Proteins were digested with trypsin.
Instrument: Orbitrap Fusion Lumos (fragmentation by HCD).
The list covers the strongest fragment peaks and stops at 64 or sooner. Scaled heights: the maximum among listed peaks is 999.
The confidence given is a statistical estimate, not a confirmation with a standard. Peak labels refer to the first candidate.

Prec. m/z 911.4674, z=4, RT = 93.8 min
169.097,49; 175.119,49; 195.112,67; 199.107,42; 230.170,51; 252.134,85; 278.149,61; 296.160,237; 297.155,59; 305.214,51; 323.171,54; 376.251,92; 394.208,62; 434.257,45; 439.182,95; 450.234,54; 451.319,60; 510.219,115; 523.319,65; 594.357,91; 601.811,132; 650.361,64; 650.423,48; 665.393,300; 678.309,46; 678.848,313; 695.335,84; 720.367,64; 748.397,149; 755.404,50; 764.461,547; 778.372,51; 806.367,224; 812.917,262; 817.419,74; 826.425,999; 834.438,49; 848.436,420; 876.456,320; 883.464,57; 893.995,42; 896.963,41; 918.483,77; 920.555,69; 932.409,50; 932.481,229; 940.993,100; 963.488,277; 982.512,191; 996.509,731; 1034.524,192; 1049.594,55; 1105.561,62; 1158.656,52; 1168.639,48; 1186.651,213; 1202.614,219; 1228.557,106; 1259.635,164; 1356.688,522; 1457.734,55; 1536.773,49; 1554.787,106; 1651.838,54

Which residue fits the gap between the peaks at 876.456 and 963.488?
The gap amounts to 87.032; the matching residue is serine (S) at residue mass 87.032.

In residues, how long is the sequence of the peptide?
33 residues.

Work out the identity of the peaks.
826.425 y16 2+, 996.509 b17 2+, 764.461 b5, 1356.688 y13, 848.436 b14 2+, 876.456 y7, 678.848 y13 2+, 665.393 b4, 963.488 y8, 812.917 b13 2+, 296.160 int PPT, 932.481 b16 2+, 1202.614 y11, 1186.651 b9, 1034.524 y9, 1259.635 y12, 601.811 y11 2+, 510.219 int PPEDA, 1554.787 y15, 439.182 int PPED, 376.251 b1, 594.357 b3, 252.134 int PGP, 817.419 y16-H2O 2+, 195.112 int PP, 523.319 b2, 720.367 y14-H2O 2+, 650.361 y5, 394.208 int PAQP, 1105.561 y10, 278.149 int PPT-H2O, 297.155 int PAQ, 1049.594 b8, 1457.734 y14, 450.234 int PPTPG, 323.171 int QPP, 1651.838 y16, 1158.656 a9, 305.214 cleaved tag, 755.404 b12 2+, 1536.773 y15-H2O, 175.119 y1, 169.097 int AP, 1168.639 b9-H2O, 199.107 int PT, 896.963 b15 2+

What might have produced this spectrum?
[+304.2071]-AFAAVPTSHPPEDAPAQPPTPGPAASPEQLSFR
Match probability: 0.99

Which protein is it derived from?
Protein scribble homolog (SCRIB, Q14160), residues 1323 to 1355.

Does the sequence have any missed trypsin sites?
The peptide contains none.

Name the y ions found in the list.
y1, y5, y7, y8, y9, y10, y11, y12, y13, y14, y15 and y16.